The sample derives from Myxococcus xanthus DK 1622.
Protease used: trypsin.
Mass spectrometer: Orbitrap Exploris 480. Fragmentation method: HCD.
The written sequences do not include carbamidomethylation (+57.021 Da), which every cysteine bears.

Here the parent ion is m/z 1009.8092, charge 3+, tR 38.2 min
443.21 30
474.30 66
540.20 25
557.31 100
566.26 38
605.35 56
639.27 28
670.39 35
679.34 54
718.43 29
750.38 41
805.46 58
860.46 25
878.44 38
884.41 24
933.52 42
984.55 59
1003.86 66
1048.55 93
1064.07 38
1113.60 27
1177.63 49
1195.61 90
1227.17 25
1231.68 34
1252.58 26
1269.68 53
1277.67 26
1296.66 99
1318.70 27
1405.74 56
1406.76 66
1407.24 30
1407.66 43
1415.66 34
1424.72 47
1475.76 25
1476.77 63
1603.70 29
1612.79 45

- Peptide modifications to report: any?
  None to report.

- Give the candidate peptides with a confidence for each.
  EIHDAIAQGTDTYGMQTFDQSLMSLVR - 98%

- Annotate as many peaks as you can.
  y4 474.30 | y5 605.35 | y6 718.43 | y7 805.46 | y8 933.52 | y9 1048.55 | y10 1195.61 | y11 1296.66 | y12 1424.72 | y14 1612.79 | b5 566.26 | b6 679.34 | b7 750.38 | b8 878.44 | b12 1252.58 | b13 1415.66 | b15 1603.70
Looks chimeric with: QSGSNTVQVAESIKESLGEVNSLLPEGVR [z=3] - y5 557.31 | y6 670.39 | y9 984.55 | y12 1269.68